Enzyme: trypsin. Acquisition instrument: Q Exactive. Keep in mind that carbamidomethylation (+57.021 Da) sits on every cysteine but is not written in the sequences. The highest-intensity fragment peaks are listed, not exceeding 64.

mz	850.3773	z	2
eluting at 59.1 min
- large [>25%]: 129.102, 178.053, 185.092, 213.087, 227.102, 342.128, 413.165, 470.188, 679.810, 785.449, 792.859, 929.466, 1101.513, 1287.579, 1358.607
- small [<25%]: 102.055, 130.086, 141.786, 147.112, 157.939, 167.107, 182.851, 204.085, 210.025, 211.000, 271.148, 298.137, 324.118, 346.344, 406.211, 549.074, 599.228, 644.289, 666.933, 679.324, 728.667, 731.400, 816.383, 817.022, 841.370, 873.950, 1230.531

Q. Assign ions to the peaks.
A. imm. E (102.055) | y1-H2O (129.102) | y1-NH3 (130.086) | y1 (147.112) | a2 (185.092) | b2 (213.087) | internal-PE (227.102) | internal-PEA (298.137) | b3-H2O (324.118) | b3 (342.128) | y3 (406.211) | b4 (413.165) | b5 (470.188) | b6 (599.228) | y11^2 (644.289) | y5 (679.324) | y12^2 (679.810) | y14^2 (792.859) | y6 (816.383) | precursor-H2O^2 (841.370) | y7 (929.466) | y9 (1101.513) | y11 (1287.579) | y12 (1358.607)

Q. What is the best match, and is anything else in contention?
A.
1. DPEAGEGDLHCLCVK - very strong, 99%

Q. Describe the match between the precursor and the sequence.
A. m/z calculated: 850.3744. Resulting error: +3.5 ppm.